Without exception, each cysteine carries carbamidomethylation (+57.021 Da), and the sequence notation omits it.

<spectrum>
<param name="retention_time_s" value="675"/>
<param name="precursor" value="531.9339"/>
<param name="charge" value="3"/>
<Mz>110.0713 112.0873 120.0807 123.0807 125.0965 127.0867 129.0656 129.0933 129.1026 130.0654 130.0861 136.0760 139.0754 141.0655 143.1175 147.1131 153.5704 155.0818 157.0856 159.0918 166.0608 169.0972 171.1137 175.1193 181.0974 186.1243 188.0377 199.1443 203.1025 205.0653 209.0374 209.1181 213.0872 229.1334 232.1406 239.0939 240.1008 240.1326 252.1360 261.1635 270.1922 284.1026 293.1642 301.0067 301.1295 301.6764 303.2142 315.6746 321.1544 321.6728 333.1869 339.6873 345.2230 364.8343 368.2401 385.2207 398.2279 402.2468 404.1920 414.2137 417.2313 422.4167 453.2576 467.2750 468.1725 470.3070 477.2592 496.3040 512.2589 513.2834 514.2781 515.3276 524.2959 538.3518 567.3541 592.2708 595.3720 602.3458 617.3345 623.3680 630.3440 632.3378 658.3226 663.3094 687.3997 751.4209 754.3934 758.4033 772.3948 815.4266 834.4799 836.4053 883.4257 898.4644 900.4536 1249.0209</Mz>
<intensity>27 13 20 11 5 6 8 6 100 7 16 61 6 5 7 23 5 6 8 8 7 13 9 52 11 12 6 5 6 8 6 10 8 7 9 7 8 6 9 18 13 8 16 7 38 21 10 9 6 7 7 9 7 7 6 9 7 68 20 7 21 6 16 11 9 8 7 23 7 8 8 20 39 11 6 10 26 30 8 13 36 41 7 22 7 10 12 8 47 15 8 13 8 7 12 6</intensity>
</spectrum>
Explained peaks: 402.2468 y4, 175.1193 y1, 772.3948 y8-CH4SO, 632.3378 y6, 630.3440 b5, 602.3458 a5, 417.2313 b3, 815.4266 b7, 270.1922 b2, 836.4053 y8, 112.0873 imm(R-NH3), 900.4536 y9-CH4SO, 467.2750 b4-CH4SO, 751.4209 b7-CH4SO, 209.1181 b3^2, 315.6746 b5^2, 385.2207 y4-NH3, 513.2834 y5-H2O, 758.4033 b6, 345.2230 y3, 898.4644 b8-CH4SO, 127.0867 b2-NH3^2
Assignment: RLM[+15.9949]NVQGM[+15.9949]TEGGLR (prob. 0.99)
Precursor error: +2.2 ppm
Cleavages seen: 9 of 13
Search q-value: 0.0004
From protein: FeS cluster assembly protein (iscA, A0A0K2GJ83)

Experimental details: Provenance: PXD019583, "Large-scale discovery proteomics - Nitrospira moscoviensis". organism=Nitrospira moscoviensis. Sample details: strain: M-1; genome: NZ_CP011801.1; material: cells; medium: NOB mineral salts medium with nitrite; setting: membrane bioreactor, steady state; extract: membrane protein fraction (DDM solubilised). Peptides were generated by digestion with trypsin. Source instrument: Q Exactive.